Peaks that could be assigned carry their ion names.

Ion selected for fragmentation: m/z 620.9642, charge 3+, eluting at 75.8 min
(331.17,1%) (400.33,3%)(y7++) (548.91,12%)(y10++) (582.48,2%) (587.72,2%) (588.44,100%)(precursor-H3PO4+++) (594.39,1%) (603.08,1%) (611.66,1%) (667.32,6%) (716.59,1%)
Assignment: [+229.1629]-AEPAS[+79.9663]PAEAPQGDRR
Estimated confidence: 55%
Next best: n/a
Precursor neutral mass: 1859.871 Da

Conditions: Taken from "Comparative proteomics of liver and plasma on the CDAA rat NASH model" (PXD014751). The biological material was derived from Rattus norvegicus. Sample details: strain: Han Wistar (RjHan:WI); time: 12 weeks on diet; diet: CDAA and CSAA animals mixed in one TMT plex. Proteins were subjected to digestion with trypsin. Data were collected with CID fragmentation on Orbitrap Fusion Lumos. Low-resolution MS/MS; allow 0.5 m/z on fragment masses.